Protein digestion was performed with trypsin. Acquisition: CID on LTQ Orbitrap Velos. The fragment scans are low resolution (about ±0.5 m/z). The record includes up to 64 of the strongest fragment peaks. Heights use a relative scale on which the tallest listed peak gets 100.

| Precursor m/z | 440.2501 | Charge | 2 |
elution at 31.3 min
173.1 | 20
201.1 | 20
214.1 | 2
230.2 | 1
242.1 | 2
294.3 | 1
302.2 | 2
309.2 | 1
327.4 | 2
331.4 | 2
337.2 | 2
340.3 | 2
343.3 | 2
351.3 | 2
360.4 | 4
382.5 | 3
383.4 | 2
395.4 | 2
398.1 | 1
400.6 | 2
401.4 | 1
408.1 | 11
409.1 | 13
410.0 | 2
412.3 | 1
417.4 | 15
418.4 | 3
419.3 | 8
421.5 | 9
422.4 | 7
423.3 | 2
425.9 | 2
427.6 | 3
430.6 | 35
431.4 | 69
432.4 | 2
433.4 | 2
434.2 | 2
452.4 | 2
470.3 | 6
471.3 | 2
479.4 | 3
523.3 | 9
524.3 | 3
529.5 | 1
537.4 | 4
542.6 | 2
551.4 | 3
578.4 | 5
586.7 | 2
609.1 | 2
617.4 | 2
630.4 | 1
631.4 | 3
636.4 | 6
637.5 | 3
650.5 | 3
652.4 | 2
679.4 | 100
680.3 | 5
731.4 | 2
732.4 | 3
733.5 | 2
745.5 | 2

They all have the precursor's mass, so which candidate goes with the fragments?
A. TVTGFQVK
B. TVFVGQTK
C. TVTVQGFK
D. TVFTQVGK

Option C: TVTVQGFK.

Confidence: 99%
Ions assigned: 173.1 = a2, 201.1 = b2, 340.3 = y6^2, 351.3 = y3, 431.4 = prec-18^2, 479.4 = y4, 578.4 = y5, 679.4 = y6, 680.3 = y6 isotope